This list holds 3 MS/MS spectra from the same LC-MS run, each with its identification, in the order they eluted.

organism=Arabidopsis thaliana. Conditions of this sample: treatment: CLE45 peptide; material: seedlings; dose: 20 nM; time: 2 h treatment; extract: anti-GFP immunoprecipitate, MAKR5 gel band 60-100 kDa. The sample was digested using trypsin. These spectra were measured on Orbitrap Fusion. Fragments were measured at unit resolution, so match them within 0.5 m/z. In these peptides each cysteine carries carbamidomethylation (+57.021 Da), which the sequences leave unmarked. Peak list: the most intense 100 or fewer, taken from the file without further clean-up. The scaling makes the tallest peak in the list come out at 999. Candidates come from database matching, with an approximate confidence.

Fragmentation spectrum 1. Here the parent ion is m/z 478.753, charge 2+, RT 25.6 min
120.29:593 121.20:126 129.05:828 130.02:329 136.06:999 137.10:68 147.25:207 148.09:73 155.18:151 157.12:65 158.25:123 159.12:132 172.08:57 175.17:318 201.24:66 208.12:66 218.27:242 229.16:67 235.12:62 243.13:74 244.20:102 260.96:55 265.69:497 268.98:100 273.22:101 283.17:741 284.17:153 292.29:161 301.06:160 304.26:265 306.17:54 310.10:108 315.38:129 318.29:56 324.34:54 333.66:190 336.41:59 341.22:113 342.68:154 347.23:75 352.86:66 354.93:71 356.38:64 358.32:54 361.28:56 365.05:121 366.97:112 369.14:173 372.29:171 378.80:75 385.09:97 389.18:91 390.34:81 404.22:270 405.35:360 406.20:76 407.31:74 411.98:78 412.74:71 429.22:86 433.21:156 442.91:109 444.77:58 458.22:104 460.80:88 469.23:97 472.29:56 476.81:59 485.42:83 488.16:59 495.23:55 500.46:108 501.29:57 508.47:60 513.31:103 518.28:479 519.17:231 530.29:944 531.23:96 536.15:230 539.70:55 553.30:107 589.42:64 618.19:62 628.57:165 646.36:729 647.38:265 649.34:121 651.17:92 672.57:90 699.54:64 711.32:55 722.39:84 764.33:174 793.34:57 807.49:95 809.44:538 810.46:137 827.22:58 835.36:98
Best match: FYKNWAK
Reliability: confident
Fragment assignments: 129.05 y1-H2O, 136.06 Y immonium, 147.25 y1, 159.12 W immonium, 218.27 y2, 283.17 a2, 404.22 y3, 405.35 y6^2+, 518.28 y4, 553.30 b4, 646.36 y5, 647.38 y5 isotope, 711.32 a5, 793.34 b6-NH3, 809.44 y6

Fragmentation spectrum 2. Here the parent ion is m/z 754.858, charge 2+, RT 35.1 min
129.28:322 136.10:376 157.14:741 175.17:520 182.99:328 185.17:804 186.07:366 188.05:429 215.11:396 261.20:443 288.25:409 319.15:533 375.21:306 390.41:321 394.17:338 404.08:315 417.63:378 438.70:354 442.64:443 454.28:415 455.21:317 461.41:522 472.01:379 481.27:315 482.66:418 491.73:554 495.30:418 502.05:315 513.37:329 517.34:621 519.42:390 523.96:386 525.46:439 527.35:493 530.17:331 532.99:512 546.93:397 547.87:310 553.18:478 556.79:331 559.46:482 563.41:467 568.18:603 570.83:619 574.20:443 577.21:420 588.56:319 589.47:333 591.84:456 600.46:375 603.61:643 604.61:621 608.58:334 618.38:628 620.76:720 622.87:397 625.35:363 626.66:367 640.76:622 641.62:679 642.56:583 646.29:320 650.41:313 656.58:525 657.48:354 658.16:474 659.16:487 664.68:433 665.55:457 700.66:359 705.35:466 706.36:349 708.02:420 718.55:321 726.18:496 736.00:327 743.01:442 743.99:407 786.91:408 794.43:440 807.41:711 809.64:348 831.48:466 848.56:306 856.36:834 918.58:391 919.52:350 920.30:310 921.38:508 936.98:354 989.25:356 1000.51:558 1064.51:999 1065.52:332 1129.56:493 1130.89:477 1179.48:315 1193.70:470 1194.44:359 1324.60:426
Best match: AIMEGSLGM(ox)DLEAR
Reliability: confident
Fragment assignments: 157.14 a2 or y1-H2O, 175.17 y1, 185.17 b2, 288.25 a3, 375.21 y3, 532.99 y10^2+, 807.41 y7, 1064.51 y10, 1065.52 y10 isotope, 1193.70 y11, 1324.60 y12

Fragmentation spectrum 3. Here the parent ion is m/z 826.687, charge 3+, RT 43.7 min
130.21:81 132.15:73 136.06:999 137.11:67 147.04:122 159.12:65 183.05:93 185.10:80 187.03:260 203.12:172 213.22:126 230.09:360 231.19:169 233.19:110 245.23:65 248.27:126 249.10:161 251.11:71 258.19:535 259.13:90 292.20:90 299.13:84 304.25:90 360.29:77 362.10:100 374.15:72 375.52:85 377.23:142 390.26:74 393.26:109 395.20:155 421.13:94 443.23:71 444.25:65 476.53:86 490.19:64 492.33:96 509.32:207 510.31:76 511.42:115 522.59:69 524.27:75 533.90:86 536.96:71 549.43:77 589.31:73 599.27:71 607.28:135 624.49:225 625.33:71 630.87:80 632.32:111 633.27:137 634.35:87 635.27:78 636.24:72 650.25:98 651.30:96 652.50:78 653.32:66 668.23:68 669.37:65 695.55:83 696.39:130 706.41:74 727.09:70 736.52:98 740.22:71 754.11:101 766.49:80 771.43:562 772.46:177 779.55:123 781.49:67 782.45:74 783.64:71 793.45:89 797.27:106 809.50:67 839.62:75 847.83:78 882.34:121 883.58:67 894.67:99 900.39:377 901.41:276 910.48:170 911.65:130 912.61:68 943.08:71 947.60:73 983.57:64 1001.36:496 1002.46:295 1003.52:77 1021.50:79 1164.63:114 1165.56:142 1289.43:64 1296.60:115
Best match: AWYQTM(ox)ISDSDYTEFDNFTK
Reliability: confident
Fragment assignments: 136.06 Y immonium, 147.04 y1, 159.12 W immonium, 230.09 a2, 248.27 y2, 258.19 b2, 377.23 y3-H2O, 393.26 a3, 395.20 y3, 421.13 b3, 492.33 y4-NH3, 509.32 y4, 510.31 y4 isotope, 549.43 b4, 624.49 y5, 625.33 y5 isotope, 632.32 b5-H2O, 650.25 b5, 771.43 y6, 772.46 y6 isotope, 797.27 b6, 900.39 y7, 901.41 y7 isotope, 910.48 b7, 983.57 y8-H2O, 1001.36 y8, 1002.46 y8 isotope, 1164.63 y9, 1296.60 b11-H2O